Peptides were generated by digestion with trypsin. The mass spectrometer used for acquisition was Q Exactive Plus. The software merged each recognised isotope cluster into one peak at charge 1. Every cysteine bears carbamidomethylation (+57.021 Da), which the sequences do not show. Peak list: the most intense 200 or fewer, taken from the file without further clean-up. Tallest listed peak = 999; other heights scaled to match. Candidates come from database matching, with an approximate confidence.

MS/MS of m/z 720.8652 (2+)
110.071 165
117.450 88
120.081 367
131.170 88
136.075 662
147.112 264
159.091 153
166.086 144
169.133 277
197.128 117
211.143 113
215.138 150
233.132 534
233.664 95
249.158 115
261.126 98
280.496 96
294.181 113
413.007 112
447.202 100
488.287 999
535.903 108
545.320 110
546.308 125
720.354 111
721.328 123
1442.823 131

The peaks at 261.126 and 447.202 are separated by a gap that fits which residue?
For a gap of 186.076, the match is tryptophan (W), with residue mass 186.079.

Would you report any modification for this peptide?
Yes, it has oxidation on M1.

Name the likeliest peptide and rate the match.
M(+15.99)LWETYLPPFK
P(correct): 0.99

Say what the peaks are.
F immonium 120.081; Y immonium 136.075; y1 147.112; W immonium 159.091; b2-CH4SO 197.128; internal LP 211.143; a2 233.132; b2 261.126; y2 294.181; b3 447.202; y4 488.287

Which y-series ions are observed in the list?
y1, y2 and y4.